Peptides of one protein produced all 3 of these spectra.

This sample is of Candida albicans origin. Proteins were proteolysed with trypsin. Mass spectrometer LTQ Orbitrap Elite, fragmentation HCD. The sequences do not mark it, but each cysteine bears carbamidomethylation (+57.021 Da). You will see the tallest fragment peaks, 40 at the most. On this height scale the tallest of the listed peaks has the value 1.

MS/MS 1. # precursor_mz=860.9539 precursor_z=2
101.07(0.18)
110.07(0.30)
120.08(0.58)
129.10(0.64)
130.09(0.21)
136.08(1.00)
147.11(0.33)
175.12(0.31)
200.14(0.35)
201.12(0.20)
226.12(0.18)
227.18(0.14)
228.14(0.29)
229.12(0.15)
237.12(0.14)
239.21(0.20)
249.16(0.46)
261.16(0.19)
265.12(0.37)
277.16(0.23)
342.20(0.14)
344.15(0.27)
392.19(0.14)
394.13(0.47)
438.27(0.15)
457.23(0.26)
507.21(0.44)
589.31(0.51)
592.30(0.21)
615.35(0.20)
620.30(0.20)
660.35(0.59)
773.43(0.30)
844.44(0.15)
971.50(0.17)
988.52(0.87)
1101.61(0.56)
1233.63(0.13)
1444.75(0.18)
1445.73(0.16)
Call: IYDDLLQSLAGQQTR (firm, 99%)
Explained peaks: {"imm. Y": 136.08, "y9": 988.52, "y6": 660.35, "y10": 1101.61, "y5": 589.31, "int. YDD": 394.13, "a2": 249.16, "b4": 507.21, "y1": 175.12, "y7": 773.43, "int. DDL": 344.15, "int. DDLL": 457.23, "b2": 277.16, "a5": 592.30, "b5": 620.30, "int. SL": 201.12, "y13": 1444.75, "imm. Q": 101.07, "y9-NH3": 971.50, "b13": 1445.73, "int. DL": 229.12, "b3": 392.19, "int. LL": 227.18, "int. DLL": 342.20}

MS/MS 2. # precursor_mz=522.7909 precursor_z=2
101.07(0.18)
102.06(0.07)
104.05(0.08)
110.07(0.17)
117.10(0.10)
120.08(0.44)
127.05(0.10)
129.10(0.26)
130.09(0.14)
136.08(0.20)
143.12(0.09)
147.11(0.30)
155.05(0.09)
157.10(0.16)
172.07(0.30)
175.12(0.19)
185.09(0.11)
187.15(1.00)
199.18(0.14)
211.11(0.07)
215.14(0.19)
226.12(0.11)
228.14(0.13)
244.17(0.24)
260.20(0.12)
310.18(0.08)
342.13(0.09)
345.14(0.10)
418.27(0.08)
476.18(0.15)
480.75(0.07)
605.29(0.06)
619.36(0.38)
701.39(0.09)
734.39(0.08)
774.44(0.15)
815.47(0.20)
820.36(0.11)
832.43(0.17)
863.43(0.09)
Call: GNVDQLSALK (firm, 99%)
Explained peaks: {"y1": 147.11, "b2": 172.07, "y1-H2O": 129.10, "imm. Q": 101.07, "y7": 774.44, "y1-NH3": 130.09, "y2": 260.20, "b2-NH3": 155.05, "y4": 418.27}

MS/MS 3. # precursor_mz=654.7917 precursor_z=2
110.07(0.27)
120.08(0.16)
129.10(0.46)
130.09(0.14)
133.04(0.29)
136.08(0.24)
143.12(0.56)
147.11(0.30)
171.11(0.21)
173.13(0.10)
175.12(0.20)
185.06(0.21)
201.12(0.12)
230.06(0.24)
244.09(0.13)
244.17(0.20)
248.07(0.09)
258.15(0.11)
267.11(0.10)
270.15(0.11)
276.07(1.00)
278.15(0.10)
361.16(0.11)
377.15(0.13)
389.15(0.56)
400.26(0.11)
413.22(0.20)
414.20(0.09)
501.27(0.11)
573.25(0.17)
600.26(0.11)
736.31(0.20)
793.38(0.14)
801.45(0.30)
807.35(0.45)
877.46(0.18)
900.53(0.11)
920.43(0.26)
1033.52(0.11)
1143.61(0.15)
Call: CDLLAYCHEK (firm, 99%)
Explained peaks: {"b2": 276.07, "b3": 389.15, "y1-H2O": 129.10, "y6": 807.35, "y1": 147.11, "a1": 133.04, "imm. H": 110.07, "y7": 920.43, "imm. Y": 136.08, "y5": 736.31, "y3": 413.22, "y4": 573.25, "y1-NH3": 130.09, "y8": 1033.52, "y2-H2O": 258.15, "a3": 361.16, "int. HE": 267.11, "a2": 248.07}

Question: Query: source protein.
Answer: tRNA threonylcarbamoyladenosine dehydratase (HMA1, A0A1D8PG18).

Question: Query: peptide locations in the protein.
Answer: CDLLAYCHEK (181-190), GNVDQLSALK (266-275), IYDDLLQSLAGQQTR (320-334).

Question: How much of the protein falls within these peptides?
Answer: 35 of the 434 residues, or 8%.